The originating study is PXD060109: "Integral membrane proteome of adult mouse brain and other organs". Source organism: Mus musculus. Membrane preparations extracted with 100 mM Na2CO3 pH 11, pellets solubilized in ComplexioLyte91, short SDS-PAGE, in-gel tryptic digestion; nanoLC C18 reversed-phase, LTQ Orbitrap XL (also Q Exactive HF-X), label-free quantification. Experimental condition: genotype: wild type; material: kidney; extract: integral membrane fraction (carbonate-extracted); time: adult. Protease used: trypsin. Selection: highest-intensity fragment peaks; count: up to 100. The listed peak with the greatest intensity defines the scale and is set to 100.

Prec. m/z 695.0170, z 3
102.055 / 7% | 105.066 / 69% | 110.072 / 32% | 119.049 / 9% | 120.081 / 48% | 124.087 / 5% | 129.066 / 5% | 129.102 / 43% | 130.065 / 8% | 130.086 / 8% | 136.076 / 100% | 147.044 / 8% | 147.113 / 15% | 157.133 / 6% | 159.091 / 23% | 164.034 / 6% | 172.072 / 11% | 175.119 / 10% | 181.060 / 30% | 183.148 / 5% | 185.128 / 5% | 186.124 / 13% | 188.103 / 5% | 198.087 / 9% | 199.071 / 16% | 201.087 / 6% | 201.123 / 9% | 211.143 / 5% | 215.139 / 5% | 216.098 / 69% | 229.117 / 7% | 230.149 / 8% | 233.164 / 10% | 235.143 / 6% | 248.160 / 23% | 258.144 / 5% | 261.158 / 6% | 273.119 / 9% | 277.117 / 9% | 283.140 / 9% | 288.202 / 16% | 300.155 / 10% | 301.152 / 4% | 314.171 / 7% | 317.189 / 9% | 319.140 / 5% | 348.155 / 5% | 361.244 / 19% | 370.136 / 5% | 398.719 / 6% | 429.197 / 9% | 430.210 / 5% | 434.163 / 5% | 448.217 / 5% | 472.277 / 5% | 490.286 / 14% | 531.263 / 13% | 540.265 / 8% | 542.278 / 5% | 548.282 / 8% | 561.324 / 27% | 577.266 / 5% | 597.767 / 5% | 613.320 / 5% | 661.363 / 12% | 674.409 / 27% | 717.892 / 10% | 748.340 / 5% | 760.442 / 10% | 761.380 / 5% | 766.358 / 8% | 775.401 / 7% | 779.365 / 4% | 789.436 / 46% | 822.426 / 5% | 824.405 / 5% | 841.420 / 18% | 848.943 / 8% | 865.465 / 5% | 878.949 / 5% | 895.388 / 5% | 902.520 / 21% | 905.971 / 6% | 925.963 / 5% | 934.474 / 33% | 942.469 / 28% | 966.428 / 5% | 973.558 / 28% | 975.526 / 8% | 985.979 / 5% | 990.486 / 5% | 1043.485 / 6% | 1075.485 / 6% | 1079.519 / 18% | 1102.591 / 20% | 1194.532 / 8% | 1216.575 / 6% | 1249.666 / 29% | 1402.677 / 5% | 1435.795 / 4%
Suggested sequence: SQGNFDGKFEALDLAELTK
Conf.: near certain
Could also be: nothing close
Error: +1.1 ppm | Intensity explained: 46% | Cleavages seen: 15 of 18 | Precursor neutral mass: 2082.029 Da | Peptide ends: one end was not made by the enzyme | Stretches of unproven order: S1-Q2, F5-D6, G7-K8
Ions assigned: 147.11 y1 | 248.16 y2 | 361.24 y3 | 490.29 y4 | 561.32 y5 | 674.41 y6 | 789.44 y7 | 902.52 y8 | 973.56 y9 | 1102.59 y10 | 1249.67 y11 | 717.89 y13^2 | 848.94 y15^2 | 905.97 y16^2 | 934.47 y17^2 | 216.10 b2 | 273.12 b3 | 129.10 y1-H2O | 130.09 y1-NH3 | 230.15 y2-H2O | 472.28 y4-H2O | 925.96 y17-NH3^2 | 198.09 b2-H2O | 199.07 b2-NH3 | 370.14 b4-NH3 | 188.10 a2 | 300.16 int ALD | 301.15 int DGK | 314.17 int EAL | 319.14 int GNF | 348.16 int FEA | 429.20 int EALD | 448.22 int FDGK | 102.06 imm. E | 120.08 imm. F